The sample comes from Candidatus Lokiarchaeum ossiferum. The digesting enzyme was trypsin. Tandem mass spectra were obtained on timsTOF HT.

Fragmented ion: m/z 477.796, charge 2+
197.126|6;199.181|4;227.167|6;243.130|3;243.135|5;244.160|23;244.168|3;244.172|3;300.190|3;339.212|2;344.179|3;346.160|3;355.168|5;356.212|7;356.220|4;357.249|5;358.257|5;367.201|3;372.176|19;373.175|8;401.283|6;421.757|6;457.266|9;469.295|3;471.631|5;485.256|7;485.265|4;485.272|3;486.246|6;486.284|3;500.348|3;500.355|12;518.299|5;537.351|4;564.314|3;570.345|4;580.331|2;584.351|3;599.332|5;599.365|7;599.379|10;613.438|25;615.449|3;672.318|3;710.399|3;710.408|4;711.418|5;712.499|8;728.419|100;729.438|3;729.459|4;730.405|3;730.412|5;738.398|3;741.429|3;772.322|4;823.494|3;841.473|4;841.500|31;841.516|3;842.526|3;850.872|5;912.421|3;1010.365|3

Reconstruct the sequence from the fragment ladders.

Neutral precursor mass: 953.577 Da, from m/z 477.796 at charge 2+.

Starting from water plus a proton (19.018), the y series reads from the C-terminus:
y2 244.168: +225.150 = a gap (could be K + P, in either order)
y3 357.249: +113.081 = L/I
y4 486.284: +129.035 = E
y5 599.379: +113.095 = L/I
y6 728.419: +129.040 = E
y7 841.500: +113.081 = L/I
Last y -> MH+ (whole peptide): 113.08 = L/I

b-ion series, N-terminus onward, starting at 1.007 (a proton):
b(n) 356.220: +355.213 = an unread stretch
b(n) 469.295: +113.075 = L/I
b(n) 711.418: +242.123 = a gap (could be E + L/I, or K + N, in either order)
What is left from the last b ion to MH+ less water: 225.16 = a gap (could be K + P, in either order)

That gives LLELEL{225.150}; these steps do not settle the rest. L stands for leucine or isoleucine, which have the same mass.

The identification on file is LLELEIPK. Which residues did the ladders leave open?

225.150 Da is PK, whose residues add up to 225.148.
Peptide mass: 953.580 Da (calculated).

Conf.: 0.99
Marked peaks:
  199.181 a_2
  244.168 y_2
  300.190 y_5^2
  356.220 b_3
  357.249 y_3
  372.176 int. ELE
  469.295 b_4
  485.256 int. LELE
  486.284 y_4
  580.331 b_5-H2O
  599.379 y_5
  710.408 y_6-H2O
  711.418 b_6
  728.419 y_6
  823.494 y_7-H2O
  841.500 y_7